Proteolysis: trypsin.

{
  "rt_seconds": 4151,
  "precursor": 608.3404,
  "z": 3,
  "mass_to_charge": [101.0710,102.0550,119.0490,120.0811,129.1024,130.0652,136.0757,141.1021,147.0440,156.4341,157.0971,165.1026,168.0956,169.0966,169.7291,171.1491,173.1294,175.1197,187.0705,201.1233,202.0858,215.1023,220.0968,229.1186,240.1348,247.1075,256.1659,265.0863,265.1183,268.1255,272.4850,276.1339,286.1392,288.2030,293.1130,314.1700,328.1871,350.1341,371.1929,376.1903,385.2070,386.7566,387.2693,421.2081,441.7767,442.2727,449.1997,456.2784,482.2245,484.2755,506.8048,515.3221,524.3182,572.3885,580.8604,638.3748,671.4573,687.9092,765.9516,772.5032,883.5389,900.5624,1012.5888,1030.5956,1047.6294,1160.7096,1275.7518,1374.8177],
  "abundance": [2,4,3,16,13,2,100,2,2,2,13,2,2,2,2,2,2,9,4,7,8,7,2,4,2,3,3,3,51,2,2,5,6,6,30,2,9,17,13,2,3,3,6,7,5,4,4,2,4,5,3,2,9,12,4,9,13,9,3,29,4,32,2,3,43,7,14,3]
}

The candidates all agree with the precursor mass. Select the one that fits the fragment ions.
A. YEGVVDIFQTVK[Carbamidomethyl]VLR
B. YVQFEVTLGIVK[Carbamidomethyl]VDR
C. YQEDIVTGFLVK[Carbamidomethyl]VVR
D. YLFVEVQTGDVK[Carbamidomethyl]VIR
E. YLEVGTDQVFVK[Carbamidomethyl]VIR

A
In terms of matched b and y ions, the counts are 20 for A, 1 for B, 1 for C, 5 for D and 5 for E.

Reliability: 90%
Peak labels: {"136.0757": "immonium Y", "265.1183": "a2", "1047.6294": "y8", "900.5624": "y7", "293.1130": "b2", "772.5032": "y6", "350.1341": "b3", "120.0811": "immonium F", "1275.7518": "y10", "129.1024": "int. GV-CO", "371.1929": "int. GVVD", "157.0971": "int. GV", "671.4573": "y5", "572.3885": "y4", "175.1197": "y1", "687.9092": "y11^2+", "328.1871": "int. VDI", "638.3748": "y10^2+", "524.3182": "y8^2+", "201.1233": "int. TV", "1160.7096": "y9", "421.2081": "a4", "215.1023": "int. VD", "286.1392": "int. EGV", "387.2693": "y3", "288.2030": "y2", "276.1339": "int. FQ", "441.7767": "y7-H2O^2+", "580.8604": "y9^2+", "449.1997": "b4", "883.5389": "y7-NH3", "102.0550": "immonium E", "229.1186": "int. DI", "442.2727": "y7-NH3^2+", "187.0705": "int. EG", "386.7566": "y6^2+", "1030.5956": "y8-NH3", "385.2070": "int. EGVV", "256.1659": "int. GVV", "765.9516": "y13^2+", "1374.8177": "y11", "314.1700": "int. VVD", "173.1294": "int. TV-CO", "101.0710": "immonium Q"}